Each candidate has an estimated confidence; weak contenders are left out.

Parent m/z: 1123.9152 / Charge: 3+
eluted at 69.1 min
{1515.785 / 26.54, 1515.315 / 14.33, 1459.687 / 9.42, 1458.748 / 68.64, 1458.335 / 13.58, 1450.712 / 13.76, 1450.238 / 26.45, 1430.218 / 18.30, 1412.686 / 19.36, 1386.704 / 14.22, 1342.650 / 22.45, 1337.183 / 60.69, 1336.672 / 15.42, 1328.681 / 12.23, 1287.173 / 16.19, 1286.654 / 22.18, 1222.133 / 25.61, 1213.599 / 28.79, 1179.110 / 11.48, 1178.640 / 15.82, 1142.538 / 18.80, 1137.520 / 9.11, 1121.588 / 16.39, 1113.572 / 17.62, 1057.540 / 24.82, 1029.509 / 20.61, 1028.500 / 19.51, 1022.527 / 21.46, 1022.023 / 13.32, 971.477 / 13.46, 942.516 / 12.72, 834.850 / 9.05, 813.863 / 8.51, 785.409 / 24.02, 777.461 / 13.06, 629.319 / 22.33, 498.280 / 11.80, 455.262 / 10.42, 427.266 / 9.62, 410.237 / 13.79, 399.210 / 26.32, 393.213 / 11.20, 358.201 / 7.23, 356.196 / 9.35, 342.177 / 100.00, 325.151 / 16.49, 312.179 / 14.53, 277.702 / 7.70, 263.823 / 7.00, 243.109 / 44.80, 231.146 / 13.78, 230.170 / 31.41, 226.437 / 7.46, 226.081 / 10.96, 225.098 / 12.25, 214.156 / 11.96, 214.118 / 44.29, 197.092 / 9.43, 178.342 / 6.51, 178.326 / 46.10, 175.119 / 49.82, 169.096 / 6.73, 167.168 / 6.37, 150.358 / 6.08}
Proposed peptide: VNQIGSVTESLQAC(+57.02)K(+229.16)LAQANGWGVMVSHR
Est. probability: 0.99
PTMs: carbamidomethylation on C14 and a TMT 6/10/11-plex tag on K15; Calculated monoisotopic mass: 3368.7285 Da; Precursor mass error: -1.4 ppm; Matched intensity: 52%; Bonds covered: 18 of 28; Source protein: Alpha-enolase (ENO1, P06733); Position in protein: 344-372; Taxon: Homo sapiens; Observed mass: 3368.724 Da
Annotated peaks: 175.119 -> y1; 197.092 -> b2-NH3; 214.118 -> b2; 225.098 -> internal-SH; 230.170 -> cleaved tag; 243.109 -> internal-NQ; 312.179 -> y2; 325.151 -> b3-NH3; 342.177 -> b3; 356.196 -> internal-NQI; 393.213 -> y7^2+; 399.210 -> y3; 427.266 -> a4; 455.262 -> b4; 498.280 -> y4; 629.319 -> y5; 785.409 -> y7; 971.477 -> y8; 1022.023 -> y16^2+; 1022.527 -> y16^2+ isotope; 1028.500 -> y9; 1029.509 -> y9 isotope; 1057.540 -> y17^2+; 1121.588 -> y18^2+; 1142.538 -> y10; 1213.599 -> y11; 1336.672 -> y22^2+; 1412.686 -> y13

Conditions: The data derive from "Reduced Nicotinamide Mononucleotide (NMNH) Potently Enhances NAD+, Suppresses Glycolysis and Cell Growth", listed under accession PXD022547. Organism of origin: Homo sapiens. Sample conditions: material: cultured cells. The proteins were cleaved with trypsin. The spectra come from Orbitrap Fusion Lumos, and fragmentation was by HCD.